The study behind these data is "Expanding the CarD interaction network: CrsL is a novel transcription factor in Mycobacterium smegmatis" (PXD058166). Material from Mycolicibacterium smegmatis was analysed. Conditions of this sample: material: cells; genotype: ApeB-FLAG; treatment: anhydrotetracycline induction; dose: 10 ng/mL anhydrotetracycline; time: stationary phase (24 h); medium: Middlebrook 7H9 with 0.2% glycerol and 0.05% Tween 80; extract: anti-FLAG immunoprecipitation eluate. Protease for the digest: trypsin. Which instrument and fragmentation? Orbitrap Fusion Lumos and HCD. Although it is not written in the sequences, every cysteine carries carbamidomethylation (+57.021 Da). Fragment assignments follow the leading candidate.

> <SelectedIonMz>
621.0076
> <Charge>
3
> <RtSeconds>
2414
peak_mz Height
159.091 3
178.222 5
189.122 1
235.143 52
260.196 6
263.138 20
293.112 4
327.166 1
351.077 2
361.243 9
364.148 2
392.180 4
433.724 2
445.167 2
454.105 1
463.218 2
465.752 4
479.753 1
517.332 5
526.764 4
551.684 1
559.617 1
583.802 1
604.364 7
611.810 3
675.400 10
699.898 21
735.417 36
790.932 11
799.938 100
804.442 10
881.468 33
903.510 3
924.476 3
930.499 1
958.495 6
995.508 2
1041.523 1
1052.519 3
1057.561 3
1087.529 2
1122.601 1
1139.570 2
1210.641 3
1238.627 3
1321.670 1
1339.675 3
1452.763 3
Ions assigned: 260.20 -> y2 +LK, 361.24 -> y3 +T, 517.33 -> y5 +GV, 604.36 -> y6 +S, 675.40 -> y7 +A, 804.44 -> y8 +E, 903.51 -> y9 +V, 699.90 -> y13 2+, 735.42 -> y14 2+ +A, 799.94 -> y15 2+ +E, 881.47 -> y16 2+ +Y, 263.14 -> b2 +VY, 392.18 -> b3 +E, 463.22 -> b4 +A, 958.50 -> b8, 479.75 -> b8 2+, 1057.56 -> b9 +V, 790.93 -> y15-H2O 2+, 235.14 -> a2, 930.50 -> a8, 293.11 -> int(YE), 364.15 -> int(YEA)
Best hit: VYEAPRELVEASGVTLK, probability 99%
Modifications: none | Chemical formula: C83H137N21O27 | Calculated mass: 1859.9993 Da | Precursor mass error: +0.9 ppm | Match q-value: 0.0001 | Source protein: Iron-sulfur-binding reductase (MSMEI_0673, I7FE09) | Precursor neutral mass: 1860.001 Da | Order not shown by the fragments: P5-L8, G13-V14, L16-K17